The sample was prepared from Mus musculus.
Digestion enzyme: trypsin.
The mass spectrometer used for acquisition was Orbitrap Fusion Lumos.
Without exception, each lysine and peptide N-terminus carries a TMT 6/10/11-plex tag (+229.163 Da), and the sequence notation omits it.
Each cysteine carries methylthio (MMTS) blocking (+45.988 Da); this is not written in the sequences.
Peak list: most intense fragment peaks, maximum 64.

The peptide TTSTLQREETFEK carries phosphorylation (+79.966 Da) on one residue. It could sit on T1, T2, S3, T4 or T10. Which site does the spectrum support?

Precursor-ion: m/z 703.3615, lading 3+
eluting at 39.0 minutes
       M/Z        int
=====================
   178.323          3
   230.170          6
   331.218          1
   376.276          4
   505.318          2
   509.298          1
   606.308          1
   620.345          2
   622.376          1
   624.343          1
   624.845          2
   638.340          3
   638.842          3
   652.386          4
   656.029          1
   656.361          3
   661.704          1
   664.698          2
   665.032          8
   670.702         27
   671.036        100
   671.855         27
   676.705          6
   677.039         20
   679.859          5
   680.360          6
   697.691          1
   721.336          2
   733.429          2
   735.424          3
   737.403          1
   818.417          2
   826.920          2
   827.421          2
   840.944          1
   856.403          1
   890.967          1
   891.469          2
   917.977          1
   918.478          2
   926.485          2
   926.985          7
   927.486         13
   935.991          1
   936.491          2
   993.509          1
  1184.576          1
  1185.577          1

Site: T10. Peptide: TTSTLQREET(+79.97)FEK. The observation of b4 at 620.345, b9^2 at 638.340 and b5 at 733.429 is consistent with T10 and inconsistent with T4. The fragment evidence, b4 at 620.345, b9^2 at 638.340 and b5 at 733.429, agrees with T10 but not with S3. Putting the modification on T10 matches b4 at 620.345, b9^2 at 638.340 and b5 at 733.429; putting it on T2 does not.

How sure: 0.99
Fragment annotation:
670.702 → precursor-98^3
230.170 → intact tag
680.360 → b10-98^2+i
679.859 → b10-98^2
652.386 → y3
376.276 → y1
638.842 → b9^2+i
735.424 → y4-98
638.340 → b9^2
505.318 → y2
620.345 → b4
733.429 → b5
509.298 → b7^2
993.509 → y6-98
697.691 → precursor-17^3
331.218 → b1